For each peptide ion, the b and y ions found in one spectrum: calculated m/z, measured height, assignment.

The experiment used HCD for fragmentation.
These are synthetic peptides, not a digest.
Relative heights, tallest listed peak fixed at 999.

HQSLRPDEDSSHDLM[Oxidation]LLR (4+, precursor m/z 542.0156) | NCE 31
175.119 ... 200 y1
266.125 ... 162 b2
288.203 ... 87 y2
311.675 ... 87 b5++
331.207 ... 25 y5++
353.157 ... 25 b3
401.287 ... 150 y3
417.714 ... 100 b7++
457.250 ... 200 y7++
463.876 ... 175 b12+++
466.241 ... 37 b4
482.236 ... 25 b8++
500.766 ... 37 y8++
502.219 ... 999 b13+++
539.749 ... 237 b9++
539.913 ... 150 b14+++
544.282 ... 112 y9++
548.323 ... 200 y4
567.274 ... 37 y14+++
583.265 ... 137 b10++
588.925 ... 225 b15+++
601.795 ... 25 y10++
626.620 ... 25 b16+++
626.781 ... 362 b11++
633.979 ... 312 y16+++
661.407 ... 212 y5
666.317 ... 37 y11++
676.665 ... 549 y17+++
752.824 ... 87 b13++
772.357 ... 62 y13++
776.433 ... 312 y6
882.884 ... 25 b15++

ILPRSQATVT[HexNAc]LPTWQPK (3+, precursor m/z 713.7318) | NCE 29
227.175 ... 200 b2
244.166 ... 519 y2
372.224 ... 60 y3
378.706 ... 120 y6++
558.303 ... 40 y4
756.404 ... 999 y6
766.457 ... 90 b7
867.505 ... 150 b8
869.488 ... 60 y7
957.010 ... 60 y15++
966.573 ... 150 b9
1173.615 ... 40 y8

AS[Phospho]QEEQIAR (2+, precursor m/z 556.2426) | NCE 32
175.119 ... 320 y1
239.043 ... 30 b2
246.156 ... 689 y2
359.240 ... 490 y3
373.196 ... 10 y6++
487.299 ... 679 y4
616.341 ... 999 y5
745.384 ... 849 y6
873.442 ... 50 y7

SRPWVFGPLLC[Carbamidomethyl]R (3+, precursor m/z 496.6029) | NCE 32
175.119 ... 140 y1
244.140 ... 110 b2
264.140 ... 40 b4++
281.163 ... 20 y4++
313.674 ... 40 b5++
329.689 ... 679 y5++
335.150 ... 190 y2
341.193 ... 20 b3
358.200 ... 100 y6++
387.208 ... 60 b6++
415.719 ... 100 b7++
431.734 ... 20 y7++
448.234 ... 719 y3
464.245 ... 30 b8++
527.273 ... 500 b4
561.318 ... 579 y4
626.341 ... 979 b5
658.370 ... 899 y5
715.392 ... 999 y6
773.409 ... 240 b6
830.431 ... 430 b7
862.460 ... 410 y7
961.529 ... 10 y8
1040.568 ... 20 b9

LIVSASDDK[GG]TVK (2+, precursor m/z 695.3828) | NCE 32
147.113 ... 60 y1
227.175 ... 829 b2
246.181 ... 20 y2
326.244 ... 80 b3
347.229 ... 50 y3
413.276 ... 30 b4
453.730 ... 30 y7++
489.249 ... 60 y8++
532.765 ... 80 y9++
582.299 ... 70 y10++
589.367 ... 140 y4
638.841 ... 20 y11++
686.372 ... 10 b7
704.394 ... 140 y5
819.421 ... 130 y6
906.453 ... 470 y7
977.490 ... 370 y8
1064.522 ... 999 y9
1163.590 ... 839 y10
1276.674 ... 30 y11

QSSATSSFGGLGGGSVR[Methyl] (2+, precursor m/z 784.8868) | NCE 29
189.135 ... 90 y1
216.098 ... 200 b2
288.203 ... 20 y2
303.130 ... 70 b3
374.167 ... 80 b4
375.235 ... 20 y3
432.257 ... 50 y4
475.215 ... 50 b5
489.278 ... 130 y5
546.299 ... 539 y6
547.783 ... 10 y12++
562.247 ... 10 b6
598.307 ... 30 y13++
649.279 ... 20 b7
659.383 ... 130 y7
716.405 ... 280 y8
773.426 ... 999 y9
796.347 ... 30 b8
910.390 ... 20 b10
920.495 ... 609 y10
1007.527 ... 579 y11
1023.474 ... 20 b11
1094.559 ... 719 y12
1195.607 ... 490 y13
1266.644 ... 180 y14
1353.676 ... 220 y15
1440.708 ... 50 y16